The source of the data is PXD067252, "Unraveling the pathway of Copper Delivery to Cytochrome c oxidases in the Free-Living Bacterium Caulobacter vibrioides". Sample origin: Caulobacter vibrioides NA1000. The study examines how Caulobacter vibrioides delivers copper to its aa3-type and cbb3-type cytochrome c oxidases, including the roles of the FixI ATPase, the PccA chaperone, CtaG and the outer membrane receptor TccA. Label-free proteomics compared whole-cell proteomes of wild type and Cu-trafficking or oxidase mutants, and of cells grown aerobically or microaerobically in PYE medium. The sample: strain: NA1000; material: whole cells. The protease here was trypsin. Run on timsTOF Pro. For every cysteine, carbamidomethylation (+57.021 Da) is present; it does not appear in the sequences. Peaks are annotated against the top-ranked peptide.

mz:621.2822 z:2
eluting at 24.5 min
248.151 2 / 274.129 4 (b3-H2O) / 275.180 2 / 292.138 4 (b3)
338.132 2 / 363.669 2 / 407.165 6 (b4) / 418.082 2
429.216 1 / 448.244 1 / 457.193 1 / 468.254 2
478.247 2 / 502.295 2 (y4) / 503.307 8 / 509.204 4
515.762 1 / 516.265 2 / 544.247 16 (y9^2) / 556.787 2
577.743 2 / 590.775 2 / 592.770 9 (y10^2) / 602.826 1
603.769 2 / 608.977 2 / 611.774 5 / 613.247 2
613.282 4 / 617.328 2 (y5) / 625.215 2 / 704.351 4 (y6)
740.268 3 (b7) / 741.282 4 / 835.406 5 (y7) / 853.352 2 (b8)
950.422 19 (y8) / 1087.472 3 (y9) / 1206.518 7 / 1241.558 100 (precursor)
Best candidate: GPHDMSDLVDR
Est. probability: 99%
Modified residues: none
Bonds covered: 8 of 10
Species: Caulobacter vibrioides
Precursor neutral mass: 1240.550 Da